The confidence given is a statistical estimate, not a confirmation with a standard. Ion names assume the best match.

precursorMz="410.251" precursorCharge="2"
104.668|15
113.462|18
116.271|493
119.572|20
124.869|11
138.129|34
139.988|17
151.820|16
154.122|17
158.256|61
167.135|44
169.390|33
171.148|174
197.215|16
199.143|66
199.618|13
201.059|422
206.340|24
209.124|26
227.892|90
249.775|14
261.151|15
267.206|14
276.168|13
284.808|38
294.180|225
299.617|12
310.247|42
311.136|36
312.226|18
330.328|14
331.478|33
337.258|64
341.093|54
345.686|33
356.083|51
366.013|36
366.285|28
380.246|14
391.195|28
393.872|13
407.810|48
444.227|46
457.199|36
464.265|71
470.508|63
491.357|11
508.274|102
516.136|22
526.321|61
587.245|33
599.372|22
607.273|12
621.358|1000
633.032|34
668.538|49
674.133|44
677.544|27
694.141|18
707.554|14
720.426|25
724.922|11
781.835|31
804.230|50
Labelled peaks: {"y2 +FK": 294.180, "y4 +VD": 508.274, "y5 +I": 621.358, "y6 +V": 720.426, "b2 +VV": 199.143, "b3 +I": 312.226, "b5 +VD": 526.321, "y2-H2O": 276.168, "y3-H2O": 391.195, "a2": 171.148}
Candidate peptides: {"VVIVDFK": "very likely"}
Modified residues: none
Theoretical neutral mass: 818.4902 Da
Intensity explained: 40%
Backbone bonds with an ion: 4 of 6
Residues whose order the peaks leave open: V4-D5, F6-K7

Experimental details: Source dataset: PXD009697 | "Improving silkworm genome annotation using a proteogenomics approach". The origin of the sample is Bombyx mori. Digestion protease: trypsin. The instrument was LTQ Orbitrap.